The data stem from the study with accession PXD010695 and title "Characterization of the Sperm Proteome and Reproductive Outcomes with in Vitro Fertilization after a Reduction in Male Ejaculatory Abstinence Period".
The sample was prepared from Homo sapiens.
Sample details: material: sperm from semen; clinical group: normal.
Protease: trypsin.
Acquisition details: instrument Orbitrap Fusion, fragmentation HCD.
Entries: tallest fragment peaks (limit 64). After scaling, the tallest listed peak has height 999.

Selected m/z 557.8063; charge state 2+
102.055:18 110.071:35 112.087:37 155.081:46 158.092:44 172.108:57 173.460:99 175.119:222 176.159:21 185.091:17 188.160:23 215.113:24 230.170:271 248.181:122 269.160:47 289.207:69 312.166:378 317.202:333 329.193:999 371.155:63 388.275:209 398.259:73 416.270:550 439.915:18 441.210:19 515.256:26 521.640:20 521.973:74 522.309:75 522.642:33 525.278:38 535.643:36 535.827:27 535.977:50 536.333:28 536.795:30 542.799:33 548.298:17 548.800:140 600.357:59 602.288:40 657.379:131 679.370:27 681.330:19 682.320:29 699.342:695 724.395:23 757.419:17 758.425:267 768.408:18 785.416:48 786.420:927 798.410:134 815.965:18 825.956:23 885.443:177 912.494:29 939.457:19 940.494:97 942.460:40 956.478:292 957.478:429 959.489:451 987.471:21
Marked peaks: 175.119: y(1), 329.193: y(3), 515.256: y(5), 602.288: y(6), 699.342: y(7), 798.410: y(8), 317.202: b(1), 416.270: b(2), 600.357: b(4), 657.379: b(5), 786.420: b(6), 940.494: b(8), 158.092: y(1)-NH3, 215.113: y(2)-NH3, 312.166: y(3)-NH3, 441.210: y(4)-NH3, 681.330: y(7)-H2O, 682.320: y(7)-NH3, 398.259: b(2)-H2O, 768.408: b(6)-H2O, 289.207: a(1), 388.275: a(2), 758.425: a(6), 912.494: a(8), 548.800: parent-H2O²⁺, 155.081: int(PG), 185.091: int(PS), 371.155: int(PSGE), 102.055: immonium E, 112.087: immonium R-NH3, 230.170: intact tag
Peptide candidates:
  [TMT6plex]-SVPSGEPGR - 99%
Modifications: a TMT 6/10/11-plex tag on the N-terminus
Chemical formula: C44[13C]4H80N13[15N]O16
Calculated mass: 1113.5981 Da
Mass error: -0.1 ppm
Backbone bonds with an ion: 7 of 8
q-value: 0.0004
From protein: Sperm equatorial segment protein 1 (SPESP1, Q6UW49)
Location: 46-54
Taxon: Homo sapiens
Neutral mass: 1113.598 Da